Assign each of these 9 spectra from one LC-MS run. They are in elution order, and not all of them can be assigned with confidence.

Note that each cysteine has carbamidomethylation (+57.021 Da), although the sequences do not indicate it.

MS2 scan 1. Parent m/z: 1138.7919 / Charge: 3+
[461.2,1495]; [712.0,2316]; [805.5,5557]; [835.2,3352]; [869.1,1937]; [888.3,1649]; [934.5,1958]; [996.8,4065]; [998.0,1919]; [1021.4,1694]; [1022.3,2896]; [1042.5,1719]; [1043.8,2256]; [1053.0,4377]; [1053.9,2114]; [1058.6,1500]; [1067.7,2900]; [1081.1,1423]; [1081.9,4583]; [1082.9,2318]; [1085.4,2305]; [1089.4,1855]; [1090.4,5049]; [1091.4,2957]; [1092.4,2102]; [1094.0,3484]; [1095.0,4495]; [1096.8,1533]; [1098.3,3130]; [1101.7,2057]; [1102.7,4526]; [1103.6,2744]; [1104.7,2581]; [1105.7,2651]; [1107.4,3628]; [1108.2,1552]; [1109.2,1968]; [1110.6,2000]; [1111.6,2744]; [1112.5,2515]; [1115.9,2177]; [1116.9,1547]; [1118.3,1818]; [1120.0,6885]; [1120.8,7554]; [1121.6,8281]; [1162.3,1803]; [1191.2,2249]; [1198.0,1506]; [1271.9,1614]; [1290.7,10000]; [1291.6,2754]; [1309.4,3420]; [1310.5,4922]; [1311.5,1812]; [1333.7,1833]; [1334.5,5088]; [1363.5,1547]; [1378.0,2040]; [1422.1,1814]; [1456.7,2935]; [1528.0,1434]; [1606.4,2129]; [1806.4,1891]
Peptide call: EGGGDSSASSPTEEEQ[Deamidated]EQGEIGACSDEGTAQEGK (outside chance); EGGGDSSASSPTEEEQEQ[Deamidated]GEIGACSDEGTAQEGK (outside chance); EGGGDSSASSPTEEEQEQGEIGACSDEGTAQ[Deamidated]EGK (outside chance)
Fragment annotation for the first candidate:
[461.2,1495] "y4"; [712.0,2316] "y14(2+)"; [805.5,5557] "unassigned"; [835.2,3352] "b10"; [869.1,1937] "y17(2+)"; [888.3,1649] "unassigned"; [934.5,1958] "y9"; [996.8,4065] "b20(2+)"; [998.0,1919] "unassigned"; [1021.4,1694] "y10"; [1022.3,2896] "unassigned"; [1042.5,1719] "unassigned"; [1043.8,2256] "unassigned"; [1053.0,4377] "unassigned"; [1053.9,2114] "unassigned"; [1058.6,1500] "unassigned"; [1067.7,2900] "unassigned"; [1081.1,1423] "unassigned"; [1081.9,4583] "b22(2+)"; [1082.9,2318] "unassigned"; [1085.4,2305] "unassigned"; [1089.4,1855] "unassigned"; [1090.4,5049] "unassigned"; [1091.4,2957] "unassigned"; [1092.4,2102] "unassigned"; [1094.0,3484] "unassigned"; [1095.0,4495] "unassigned"; [1096.8,1533] "unassigned"; [1098.3,3130] "unassigned"; [1101.7,2057] "unassigned"; [1102.7,4526] "unassigned"; [1103.6,2744] "unassigned"; [1104.7,2581] "unassigned"; [1105.7,2651] "unassigned"; [1107.4,3628] "unassigned"; [1108.2,1552] "unassigned"; [1109.2,1968] "unassigned"; [1110.6,2000] "unassigned"; [1111.6,2744] "unassigned"; [1112.5,2515] "unassigned"; [1115.9,2177] "unassigned"; [1116.9,1547] "unassigned"; [1118.3,1818] "unassigned"; [1120.0,6885] "unassigned"; [1120.8,7554] "unassigned"; [1121.6,8281] "unassigned"; [1162.3,1803] "b13"; [1191.2,2249] "y22(2+)"; [1198.0,1506] "unassigned"; [1271.9,1614] "unassigned"; [1290.7,10000] "y24(2+)"; [1291.6,2754] "unassigned"; [1309.4,3420] "y13"; [1310.5,4922] "unassigned"; [1311.5,1812] "unassigned"; [1333.7,1833] "unassigned"; [1334.5,5088] "y25(2+)"; [1363.5,1547] "b27(2+)"; [1378.0,2040] "y26(2+)"; [1422.1,1814] "unassigned"; [1456.7,2935] "y28(2+)"; [1528.0,1434] "unassigned"; [1606.4,2129] "b32(2+) or y32-NH3(2+)"; [1806.4,1891] "b18"

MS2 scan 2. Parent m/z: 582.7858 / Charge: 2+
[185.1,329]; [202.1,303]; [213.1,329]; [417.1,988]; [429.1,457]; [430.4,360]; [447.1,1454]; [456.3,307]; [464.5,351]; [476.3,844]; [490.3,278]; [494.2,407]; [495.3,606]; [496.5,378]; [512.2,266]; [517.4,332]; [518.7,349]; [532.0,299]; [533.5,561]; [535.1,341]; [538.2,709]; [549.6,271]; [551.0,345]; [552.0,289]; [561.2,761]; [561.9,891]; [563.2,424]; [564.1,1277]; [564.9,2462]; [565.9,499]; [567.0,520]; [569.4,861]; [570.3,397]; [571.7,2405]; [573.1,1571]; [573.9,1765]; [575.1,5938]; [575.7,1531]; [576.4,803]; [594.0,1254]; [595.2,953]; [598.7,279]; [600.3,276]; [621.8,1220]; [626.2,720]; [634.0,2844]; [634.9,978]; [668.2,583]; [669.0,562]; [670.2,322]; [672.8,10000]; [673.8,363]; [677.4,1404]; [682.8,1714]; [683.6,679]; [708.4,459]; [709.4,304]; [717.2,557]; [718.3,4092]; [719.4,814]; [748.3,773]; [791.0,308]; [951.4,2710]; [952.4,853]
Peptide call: [Carbamyl]-TSSQPGFLER (outside chance)
Fragment annotation:
[185.1,329] "unassigned"; [202.1,303] "unassigned"; [213.1,329] "unassigned"; [417.1,988] "y3"; [429.1,457] "b4-H2O"; [430.4,360] "unassigned"; [447.1,1454] "b4"; [456.3,307] "unassigned"; [464.5,351] "unassigned"; [476.3,844] "unassigned"; [490.3,278] "unassigned"; [494.2,407] "unassigned"; [495.3,606] "unassigned"; [496.5,378] "unassigned"; [512.2,266] "unassigned"; [517.4,332] "unassigned"; [518.7,349] "unassigned"; [532.0,299] "unassigned"; [533.5,561] "unassigned"; [535.1,341] "unassigned"; [538.2,709] "unassigned"; [549.6,271] "unassigned"; [551.0,345] "unassigned"; [552.0,289] "unassigned"; [561.2,761] "unassigned"; [561.9,891] "unassigned"; [563.2,424] "unassigned"; [564.1,1277] "unassigned"; [564.9,2462] "unassigned"; [565.9,499] "unassigned"; [567.0,520] "unassigned"; [569.4,861] "unassigned"; [570.3,397] "unassigned"; [571.7,2405] "unassigned"; [573.1,1571] "unassigned"; [573.9,1765] "precursor-H2O(2+)"; [575.1,5938] "unassigned"; [575.7,1531] "unassigned"; [576.4,803] "unassigned"; [594.0,1254] "unassigned"; [595.2,953] "unassigned"; [598.7,279] "unassigned"; [600.3,276] "unassigned"; [621.8,1220] "unassigned"; [626.2,720] "unassigned"; [634.0,2844] "unassigned"; [634.9,978] "unassigned"; [668.2,583] "unassigned"; [669.0,562] "unassigned"; [670.2,322] "unassigned"; [672.8,10000] "unassigned"; [673.8,363] "unassigned"; [677.4,1404] "unassigned"; [682.8,1714] "unassigned"; [683.6,679] "unassigned"; [708.4,459] "unassigned"; [709.4,304] "unassigned"; [717.2,557] "unassigned"; [718.3,4092] "y6"; [719.4,814] "y6+i"; [748.3,773] "b7"; [791.0,308] "unassigned"; [951.4,2710] "unassigned"; [952.4,853] "unassigned"

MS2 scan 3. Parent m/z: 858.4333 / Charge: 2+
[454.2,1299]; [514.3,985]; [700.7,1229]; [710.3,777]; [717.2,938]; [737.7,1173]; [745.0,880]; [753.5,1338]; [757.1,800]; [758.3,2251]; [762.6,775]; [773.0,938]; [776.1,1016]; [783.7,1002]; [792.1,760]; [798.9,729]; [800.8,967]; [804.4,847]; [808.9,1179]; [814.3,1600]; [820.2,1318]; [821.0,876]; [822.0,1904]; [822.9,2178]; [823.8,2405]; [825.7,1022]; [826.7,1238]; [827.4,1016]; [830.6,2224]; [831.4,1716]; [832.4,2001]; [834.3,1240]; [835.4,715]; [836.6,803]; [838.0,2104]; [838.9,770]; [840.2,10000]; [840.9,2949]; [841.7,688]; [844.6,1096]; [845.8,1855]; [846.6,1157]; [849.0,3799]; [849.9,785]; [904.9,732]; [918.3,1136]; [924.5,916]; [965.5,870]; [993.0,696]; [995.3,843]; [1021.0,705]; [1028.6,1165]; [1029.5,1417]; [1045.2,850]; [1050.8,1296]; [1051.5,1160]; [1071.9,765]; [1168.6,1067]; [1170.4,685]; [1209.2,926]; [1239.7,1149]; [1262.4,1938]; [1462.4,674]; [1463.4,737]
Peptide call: VTFEADENENITVVK[Label:13C(6)15N(2)] (favoured)
Fragment annotation:
[454.2,1299] "y4"; [514.3,985] "unassigned"; [700.7,1229] "unassigned"; [710.3,777] "unassigned"; [717.2,938] "unassigned"; [737.7,1173] "unassigned"; [745.0,880] "unassigned"; [753.5,1338] "unassigned"; [757.1,800] "unassigned"; [758.3,2251] "unassigned"; [762.6,775] "unassigned"; [773.0,938] "unassigned"; [776.1,1016] "unassigned"; [783.7,1002] "unassigned"; [792.1,760] "b7"; [798.9,729] "unassigned"; [800.8,967] "unassigned"; [804.4,847] "unassigned"; [808.9,1179] "y14(2+)"; [814.3,1600] "unassigned"; [820.2,1318] "unassigned"; [821.0,876] "unassigned"; [822.0,1904] "unassigned"; [822.9,2178] "unassigned"; [823.8,2405] "unassigned"; [825.7,1022] "unassigned"; [826.7,1238] "unassigned"; [827.4,1016] "unassigned"; [830.6,2224] "unassigned"; [831.4,1716] "unassigned"; [832.4,2001] "unassigned"; [834.3,1240] "unassigned"; [835.4,715] "unassigned"; [836.6,803] "unassigned"; [838.0,2104] "unassigned"; [838.9,770] "unassigned"; [840.2,10000] "unassigned"; [840.9,2949] "unassigned"; [841.7,688] "unassigned"; [844.6,1096] "unassigned"; [845.8,1855] "unassigned"; [846.6,1157] "unassigned"; [849.0,3799] "precursor-H2O(2+)"; [849.9,785] "unassigned"; [904.9,732] "unassigned"; [918.3,1136] "unassigned"; [924.5,916] "y8"; [965.5,870] "unassigned"; [993.0,696] "unassigned"; [995.3,843] "unassigned"; [1021.0,705] "unassigned"; [1028.6,1165] "unassigned"; [1029.5,1417] "unassigned"; [1045.2,850] "unassigned"; [1050.8,1296] "unassigned"; [1051.5,1160] "unassigned"; [1071.9,765] "unassigned"; [1168.6,1067] "y10"; [1170.4,685] "unassigned"; [1209.2,926] "unassigned"; [1239.7,1149] "y11"; [1262.4,1938] "b11"; [1462.4,674] "unassigned"; [1463.4,737] "unassigned"

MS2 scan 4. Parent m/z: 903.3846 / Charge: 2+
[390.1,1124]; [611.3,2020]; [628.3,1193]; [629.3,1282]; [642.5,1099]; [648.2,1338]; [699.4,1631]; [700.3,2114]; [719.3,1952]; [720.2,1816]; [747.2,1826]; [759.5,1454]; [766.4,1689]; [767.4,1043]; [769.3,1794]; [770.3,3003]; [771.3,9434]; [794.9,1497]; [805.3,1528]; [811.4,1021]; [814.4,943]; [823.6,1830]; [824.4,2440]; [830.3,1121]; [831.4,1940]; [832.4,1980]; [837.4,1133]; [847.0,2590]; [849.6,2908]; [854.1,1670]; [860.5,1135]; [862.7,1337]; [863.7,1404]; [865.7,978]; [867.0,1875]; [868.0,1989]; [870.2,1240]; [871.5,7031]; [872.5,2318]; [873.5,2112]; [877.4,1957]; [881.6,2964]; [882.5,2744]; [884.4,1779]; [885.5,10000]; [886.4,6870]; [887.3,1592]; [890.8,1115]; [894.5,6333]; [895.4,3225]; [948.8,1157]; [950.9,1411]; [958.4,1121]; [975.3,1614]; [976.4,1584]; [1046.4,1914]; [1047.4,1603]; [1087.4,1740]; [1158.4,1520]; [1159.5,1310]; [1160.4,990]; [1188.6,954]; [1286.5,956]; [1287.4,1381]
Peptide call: no confident match

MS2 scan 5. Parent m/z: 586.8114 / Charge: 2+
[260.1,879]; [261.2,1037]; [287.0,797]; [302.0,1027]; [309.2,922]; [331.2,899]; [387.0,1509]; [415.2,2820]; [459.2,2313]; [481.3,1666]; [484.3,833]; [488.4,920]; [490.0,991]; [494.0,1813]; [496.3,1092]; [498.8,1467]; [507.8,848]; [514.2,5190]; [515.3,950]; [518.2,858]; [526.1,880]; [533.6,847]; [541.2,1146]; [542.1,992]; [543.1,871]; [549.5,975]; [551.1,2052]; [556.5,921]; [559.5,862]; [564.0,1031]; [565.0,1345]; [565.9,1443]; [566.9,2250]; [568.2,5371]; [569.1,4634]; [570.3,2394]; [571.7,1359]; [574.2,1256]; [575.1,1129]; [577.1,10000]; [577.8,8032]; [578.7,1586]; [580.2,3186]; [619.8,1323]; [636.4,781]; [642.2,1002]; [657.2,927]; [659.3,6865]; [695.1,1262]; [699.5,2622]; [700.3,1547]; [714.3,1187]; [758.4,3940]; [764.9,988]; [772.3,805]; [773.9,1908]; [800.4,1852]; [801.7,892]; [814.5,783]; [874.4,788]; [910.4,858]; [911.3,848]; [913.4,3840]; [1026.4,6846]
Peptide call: [Carbamyl]-EELVAEQALK (favoured); [Carbamyl]-EELVAEQAIK (outside chance)
Fragment annotation for the first candidate:
[260.1,879] "y2"; [261.2,1037] "unassigned"; [287.0,797] "unassigned"; [302.0,1027] "b2"; [309.2,922] "unassigned"; [331.2,899] "y3"; [387.0,1509] "unassigned"; [415.2,2820] "b3"; [459.2,2313] "y4"; [481.3,1666] "unassigned"; [484.3,833] "unassigned"; [488.4,920] "unassigned"; [490.0,991] "unassigned"; [494.0,1813] "unassigned"; [496.3,1092] "unassigned"; [498.8,1467] "unassigned"; [507.8,848] "unassigned"; [514.2,5190] "b4"; [515.3,950] "b4+i"; [518.2,858] "unassigned"; [526.1,880] "unassigned"; [533.6,847] "unassigned"; [541.2,1146] "unassigned"; [542.1,992] "unassigned"; [543.1,871] "unassigned"; [549.5,975] "unassigned"; [551.1,2052] "unassigned"; [556.5,921] "unassigned"; [559.5,862] "unassigned"; [564.0,1031] "unassigned"; [565.0,1345] "unassigned"; [565.9,1443] "unassigned"; [566.9,2250] "unassigned"; [568.2,5371] "unassigned"; [569.1,4634] "unassigned"; [570.3,2394] "unassigned"; [571.7,1359] "unassigned"; [574.2,1256] "unassigned"; [575.1,1129] "unassigned"; [577.1,10000] "unassigned"; [577.8,8032] "unassigned"; [578.7,1586] "unassigned"; [580.2,3186] "unassigned"; [619.8,1323] "unassigned"; [636.4,781] "unassigned"; [642.2,1002] "unassigned"; [657.2,927] "unassigned"; [659.3,6865] "y6"; [695.1,1262] "unassigned"; [699.5,2622] "unassigned"; [700.3,1547] "unassigned"; [714.3,1187] "b6"; [758.4,3940] "y7"; [764.9,988] "unassigned"; [772.3,805] "unassigned"; [773.9,1908] "unassigned"; [800.4,1852] "unassigned"; [801.7,892] "unassigned"; [814.5,783] "unassigned"; [874.4,788] "unassigned"; [910.4,858] "unassigned"; [911.3,848] "unassigned"; [913.4,3840] "b8"; [1026.4,6846] "b9"

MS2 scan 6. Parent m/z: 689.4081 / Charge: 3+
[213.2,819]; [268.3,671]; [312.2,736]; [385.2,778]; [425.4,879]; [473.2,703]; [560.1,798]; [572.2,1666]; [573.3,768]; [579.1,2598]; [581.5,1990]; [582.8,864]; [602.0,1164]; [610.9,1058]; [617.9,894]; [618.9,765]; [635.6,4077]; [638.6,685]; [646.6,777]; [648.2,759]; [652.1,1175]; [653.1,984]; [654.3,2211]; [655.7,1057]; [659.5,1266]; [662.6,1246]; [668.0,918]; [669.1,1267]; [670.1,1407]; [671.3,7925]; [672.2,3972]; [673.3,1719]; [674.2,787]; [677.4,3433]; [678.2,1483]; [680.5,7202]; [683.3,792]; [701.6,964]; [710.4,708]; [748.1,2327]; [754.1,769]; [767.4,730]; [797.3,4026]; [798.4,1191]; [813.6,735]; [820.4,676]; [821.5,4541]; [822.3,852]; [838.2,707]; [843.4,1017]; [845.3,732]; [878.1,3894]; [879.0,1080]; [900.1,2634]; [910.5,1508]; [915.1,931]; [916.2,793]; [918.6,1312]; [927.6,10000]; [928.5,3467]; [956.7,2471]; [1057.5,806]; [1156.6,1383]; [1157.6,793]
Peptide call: IVVLFYK[Label:13C(6)15N(2)]ADVLSEEAILK[Label:13C(6)15N(2)] (secure)
Modified residues: a heavy SILAC label on K7 and a heavy SILAC label on K18
Fragment annotation:
[213.2,819] "b2"; [268.3,671] "y2"; [312.2,736] "b3"; [385.2,778] "unassigned"; [425.4,879] "b4"; [473.2,703] "unassigned"; [560.1,798] "unassigned"; [572.2,1666] "b5"; [573.3,768] "b5+i"; [579.1,2598] "b10(2+)"; [581.5,1990] "y5"; [582.8,864] "unassigned"; [602.0,1164] "unassigned"; [610.9,1058] "unassigned"; [617.9,894] "unassigned"; [618.9,765] "unassigned"; [635.6,4077] "b11(2+)"; [638.6,685] "unassigned"; [646.6,777] "unassigned"; [648.2,759] "unassigned"; [652.1,1175] "unassigned"; [653.1,984] "unassigned"; [654.3,2211] "unassigned"; [655.7,1057] "unassigned"; [659.5,1266] "unassigned"; [662.6,1246] "unassigned"; [668.0,918] "unassigned"; [669.1,1267] "unassigned"; [670.1,1407] "b12-H2O(2+)"; [671.3,7925] "unassigned"; [672.2,3972] "unassigned"; [673.3,1719] "unassigned"; [674.2,787] "unassigned"; [677.4,3433] "unassigned"; [678.2,1483] "unassigned"; [680.5,7202] "unassigned"; [683.3,792] "unassigned"; [701.6,964] "unassigned"; [710.4,708] "y6"; [748.1,2327] "y13(2+)"; [754.1,769] "unassigned"; [767.4,730] "unassigned"; [797.3,4026] "y7"; [798.4,1191] "y7+i"; [813.6,735] "unassigned"; [820.4,676] "unassigned"; [821.5,4541] "y14(2+)"; [822.3,852] "unassigned"; [838.2,707] "unassigned"; [843.4,1017] "b15(2+)"; [845.3,732] "unassigned"; [878.1,3894] "y15(2+)"; [879.0,1080] "unassigned"; [900.1,2634] "b16(2+)"; [910.5,1508] "y8"; [915.1,931] "unassigned"; [916.2,793] "unassigned"; [918.6,1312] "y16-H2O(2+)"; [927.6,10000] "y16(2+)"; [928.5,3467] "unassigned"; [956.7,2471] "b17(2+)"; [1057.5,806] "b9"; [1156.6,1383] "b10"; [1157.6,793] "b10+i"

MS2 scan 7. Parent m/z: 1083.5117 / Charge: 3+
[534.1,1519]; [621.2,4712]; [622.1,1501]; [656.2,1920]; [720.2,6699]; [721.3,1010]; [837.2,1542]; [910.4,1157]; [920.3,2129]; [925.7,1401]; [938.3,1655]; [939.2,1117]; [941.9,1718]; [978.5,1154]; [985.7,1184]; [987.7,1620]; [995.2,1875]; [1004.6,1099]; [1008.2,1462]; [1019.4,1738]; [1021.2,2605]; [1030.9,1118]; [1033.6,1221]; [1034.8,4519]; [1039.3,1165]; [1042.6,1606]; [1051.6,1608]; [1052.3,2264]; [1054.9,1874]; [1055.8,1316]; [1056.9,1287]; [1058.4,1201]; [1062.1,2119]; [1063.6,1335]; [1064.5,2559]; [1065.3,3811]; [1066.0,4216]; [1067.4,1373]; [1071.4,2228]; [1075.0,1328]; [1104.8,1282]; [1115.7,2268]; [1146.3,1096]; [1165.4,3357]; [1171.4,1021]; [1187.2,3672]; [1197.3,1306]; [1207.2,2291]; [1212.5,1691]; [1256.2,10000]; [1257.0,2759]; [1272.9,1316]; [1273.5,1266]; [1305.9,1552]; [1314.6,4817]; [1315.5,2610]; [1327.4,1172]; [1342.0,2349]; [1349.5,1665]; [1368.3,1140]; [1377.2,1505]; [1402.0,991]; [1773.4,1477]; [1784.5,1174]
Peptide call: NPNAVVTLENWQFEEWGSQVTVVSSDM[Oxidation]R[Label:13C(6)15N(4)] (probable)
Modified residues: oxidation on M27 and a heavy SILAC label on R28
Fragment annotation:
[534.1,1519] "y4"; [621.2,4712] "y5"; [622.1,1501] "y5+i"; [656.2,1920] "unassigned"; [720.2,6699] "y6"; [721.3,1010] "y6+i"; [837.2,1542] "unassigned"; [910.4,1157] "a9"; [920.3,2129] "y8"; [925.7,1401] "unassigned"; [938.3,1655] "b9"; [939.2,1117] "b9+i"; [941.9,1718] "y16(2+)"; [978.5,1154] "unassigned"; [985.7,1184] "unassigned"; [987.7,1620] "unassigned"; [995.2,1875] "unassigned"; [1004.6,1099] "unassigned"; [1008.2,1462] "b17(2+)"; [1019.4,1738] "y9"; [1021.2,2605] "unassigned"; [1030.9,1118] "unassigned"; [1033.6,1221] "unassigned"; [1034.8,4519] "unassigned"; [1039.3,1165] "unassigned"; [1042.6,1606] "b18-H2O(2+)"; [1051.6,1608] "b18(2+)"; [1052.3,2264] "b10"; [1054.9,1874] "unassigned"; [1055.8,1316] "unassigned"; [1056.9,1287] "unassigned"; [1058.4,1201] "unassigned"; [1062.1,2119] "unassigned"; [1063.6,1335] "unassigned"; [1064.5,2559] "unassigned"; [1065.3,3811] "unassigned"; [1066.0,4216] "unassigned"; [1067.4,1373] "unassigned"; [1071.4,2228] "unassigned"; [1075.0,1328] "unassigned"; [1104.8,1282] "unassigned"; [1115.7,2268] "b19(2+)"; [1146.3,1096] "unassigned"; [1165.4,3357] "b20(2+)"; [1171.4,1021] "unassigned"; [1187.2,3672] "unassigned"; [1197.3,1306] "unassigned"; [1207.2,2291] "unassigned"; [1212.5,1691] "unassigned"; [1256.2,10000] "b22-H2O(2+)"; [1257.0,2759] "unassigned"; [1272.9,1316] "unassigned"; [1273.5,1266] "y12-H2O"; [1305.9,1552] "unassigned"; [1314.6,4817] "b23(2+)"; [1315.5,2610] "unassigned"; [1327.4,1172] "y22(2+)"; [1342.0,2349] "unassigned"; [1349.5,1665] "unassigned"; [1368.3,1140] "unassigned"; [1377.2,1505] "y23(2+)"; [1402.0,991] "b25(2+)"; [1773.4,1477] "unassigned"; [1784.5,1174] "unassigned"

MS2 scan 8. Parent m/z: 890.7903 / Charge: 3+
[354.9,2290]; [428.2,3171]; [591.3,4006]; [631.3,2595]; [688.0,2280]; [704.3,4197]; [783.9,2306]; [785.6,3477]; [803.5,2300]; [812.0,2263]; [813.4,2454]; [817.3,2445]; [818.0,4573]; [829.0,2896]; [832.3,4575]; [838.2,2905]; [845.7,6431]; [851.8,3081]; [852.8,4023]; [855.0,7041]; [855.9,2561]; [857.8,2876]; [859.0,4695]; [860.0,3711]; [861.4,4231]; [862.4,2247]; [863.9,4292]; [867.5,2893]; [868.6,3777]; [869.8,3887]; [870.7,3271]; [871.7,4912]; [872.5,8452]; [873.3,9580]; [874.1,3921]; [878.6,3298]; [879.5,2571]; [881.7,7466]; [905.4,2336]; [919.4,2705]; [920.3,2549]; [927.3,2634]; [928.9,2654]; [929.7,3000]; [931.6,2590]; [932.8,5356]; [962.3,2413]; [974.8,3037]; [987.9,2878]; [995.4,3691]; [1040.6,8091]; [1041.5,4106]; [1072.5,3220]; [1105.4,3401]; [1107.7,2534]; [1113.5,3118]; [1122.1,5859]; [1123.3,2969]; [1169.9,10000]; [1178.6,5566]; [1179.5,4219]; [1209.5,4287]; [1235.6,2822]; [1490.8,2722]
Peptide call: SLIFDQSGTYLALGGTDVQIYICK[Label:13C(6)15N(2)] (probable)
Modified residues: a heavy SILAC label on K24
Fragment annotation:
[354.9,2290] "unassigned"; [428.2,3171] "y3"; [591.3,4006] "y4"; [631.3,2595] "y11(2+)"; [688.0,2280] "y12(2+)"; [704.3,4197] "y5 or b6"; [783.9,2306] "unassigned"; [785.6,3477] "unassigned"; [803.5,2300] "unassigned"; [812.0,2263] "unassigned"; [813.4,2454] "b16(2+)"; [817.3,2445] "unassigned"; [818.0,4573] "unassigned"; [829.0,2896] "unassigned"; [832.3,4575] "y6"; [838.2,2905] "unassigned"; [845.7,6431] "unassigned"; [851.8,3081] "unassigned"; [852.8,4023] "unassigned"; [855.0,7041] "unassigned"; [855.9,2561] "unassigned"; [857.8,2876] "unassigned"; [859.0,4695] "unassigned"; [860.0,3711] "unassigned"; [861.4,4231] "y15(2+)"; [862.4,2247] "unassigned"; [863.9,4292] "unassigned"; [867.5,2893] "unassigned"; [868.6,3777] "unassigned"; [869.8,3887] "unassigned"; [870.7,3271] "unassigned"; [871.7,4912] "unassigned"; [872.5,8452] "unassigned"; [873.3,9580] "unassigned"; [874.1,3921] "unassigned"; [878.6,3298] "unassigned"; [879.5,2571] "unassigned"; [881.7,7466] "unassigned"; [905.4,2336] "unassigned"; [919.4,2705] "unassigned"; [920.3,2549] "unassigned"; [927.3,2634] "unassigned"; [928.9,2654] "unassigned"; [929.7,3000] "unassigned"; [931.6,2590] "y7 or y17-H2O(2+)"; [932.8,5356] "unassigned"; [962.3,2413] "unassigned"; [974.8,3037] "unassigned"; [987.9,2878] "unassigned"; [995.4,3691] "unassigned"; [1040.6,8091] "b20(2+)"; [1041.5,4106] "unassigned"; [1072.5,3220] "unassigned"; [1105.4,3401] "y20(2+)"; [1107.7,2534] "unassigned"; [1113.5,3118] "unassigned"; [1122.1,5859] "b21(2+)"; [1123.3,2969] "unassigned"; [1169.9,10000] "unassigned"; [1178.6,5566] "b22(2+)"; [1179.5,4219] "unassigned"; [1209.5,4287] "unassigned"; [1235.6,2822] "y22(2+)"; [1490.8,2722] "unassigned"

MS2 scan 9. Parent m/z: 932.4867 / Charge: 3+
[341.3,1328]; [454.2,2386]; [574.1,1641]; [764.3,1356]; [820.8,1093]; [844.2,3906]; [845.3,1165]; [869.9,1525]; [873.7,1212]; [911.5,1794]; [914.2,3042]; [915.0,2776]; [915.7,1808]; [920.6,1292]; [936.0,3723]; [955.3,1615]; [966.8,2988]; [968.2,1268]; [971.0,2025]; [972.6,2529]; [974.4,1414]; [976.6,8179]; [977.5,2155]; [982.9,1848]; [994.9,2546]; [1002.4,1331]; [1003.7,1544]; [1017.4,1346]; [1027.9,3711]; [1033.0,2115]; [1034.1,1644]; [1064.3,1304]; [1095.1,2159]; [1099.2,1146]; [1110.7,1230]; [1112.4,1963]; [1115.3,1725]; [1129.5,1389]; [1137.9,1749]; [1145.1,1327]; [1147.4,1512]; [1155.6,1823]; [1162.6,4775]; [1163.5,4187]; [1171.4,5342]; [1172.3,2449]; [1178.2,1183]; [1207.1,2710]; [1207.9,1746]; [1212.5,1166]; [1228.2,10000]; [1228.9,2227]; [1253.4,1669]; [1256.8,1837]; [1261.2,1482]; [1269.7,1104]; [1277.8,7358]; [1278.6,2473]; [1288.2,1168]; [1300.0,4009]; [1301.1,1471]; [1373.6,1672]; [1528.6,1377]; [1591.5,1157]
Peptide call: GILVASDSGAVELWELDENETLIVSK[Label:13C(6)15N(2)] (probable)
Modified residues: a heavy SILAC label on K26
Fragment annotation:
[341.3,1328] "y3"; [454.2,2386] "y4 or b5"; [574.1,1641] "unassigned"; [764.3,1356] "b15(2+)"; [820.8,1093] "b16(2+)"; [844.2,3906] "unassigned"; [845.3,1165] "unassigned"; [869.9,1525] "unassigned"; [873.7,1212] "unassigned"; [911.5,1794] "y8"; [914.2,3042] "unassigned"; [915.0,2776] "unassigned"; [915.7,1808] "unassigned"; [920.6,1292] "unassigned"; [936.0,3723] "unassigned"; [955.3,1615] "unassigned"; [966.8,2988] "unassigned"; [968.2,1268] "unassigned"; [971.0,2025] "unassigned"; [972.6,2529] "unassigned"; [974.4,1414] "unassigned"; [976.6,8179] "unassigned"; [977.5,2155] "unassigned"; [982.9,1848] "unassigned"; [994.9,2546] "unassigned"; [1002.4,1331] "unassigned"; [1003.7,1544] "unassigned"; [1017.4,1346] "unassigned"; [1027.9,3711] "unassigned"; [1033.0,2115] "unassigned"; [1034.1,1644] "unassigned"; [1064.3,1304] "b20(2+)"; [1095.1,2159] "unassigned"; [1099.2,1146] "unassigned"; [1110.7,1230] "unassigned"; [1112.4,1963] "unassigned"; [1115.3,1725] "b21(2+)"; [1129.5,1389] "unassigned"; [1137.9,1749] "unassigned"; [1145.1,1327] "unassigned"; [1147.4,1512] "unassigned"; [1155.6,1823] "y10"; [1162.6,4775] "b22-H2O(2+) or y21-H2O(2+)"; [1163.5,4187] "unassigned"; [1171.4,5342] "b22(2+) or y21(2+)"; [1172.3,2449] "unassigned"; [1178.2,1183] "unassigned"; [1207.1,2710] "y22(2+)"; [1207.9,1746] "unassigned"; [1212.5,1166] "b13"; [1228.2,10000] "b23(2+)"; [1228.9,2227] "unassigned"; [1253.4,1669] "unassigned"; [1256.8,1837] "y23(2+)"; [1261.2,1482] "unassigned"; [1269.7,1104] "unassigned"; [1277.8,7358] "b24(2+)"; [1278.6,2473] "unassigned"; [1288.2,1168] "unassigned"; [1300.0,4009] "unassigned"; [1301.1,1471] "unassigned"; [1373.6,1672] "unassigned"; [1528.6,1377] "unassigned"; [1591.5,1157] "unassigned"

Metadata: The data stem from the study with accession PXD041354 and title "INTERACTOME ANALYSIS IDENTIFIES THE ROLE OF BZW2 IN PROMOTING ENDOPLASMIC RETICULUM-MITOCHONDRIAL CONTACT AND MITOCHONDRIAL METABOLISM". The sample was obtained from Homo sapiens. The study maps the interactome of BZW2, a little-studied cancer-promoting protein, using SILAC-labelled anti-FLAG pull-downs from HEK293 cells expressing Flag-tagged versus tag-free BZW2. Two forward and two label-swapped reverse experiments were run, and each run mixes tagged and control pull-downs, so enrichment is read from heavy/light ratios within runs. Anti-FLAG M2 pull-down from SILAC-labelled HEK293 lysates (heavy Lys8/Arg10), on-bead SDS elution, methanol/chloroform precipitation, trypsin digest, C18 desalting; nanoLC C18 reversed phase, Orbitrap Fusion positive mode, data-dependent CID ion-trap MS/MS. Sample conditions: strain: HEK293; material: cells; genotype: stable BZW2 expression; extract: anti-FLAG immunoprecipitation. The digestion used trypsin. The spectra come from Orbitrap Fusion, and fragmentation was by CID. Fragment masses are of low resolution, good to about 0.5 m/z.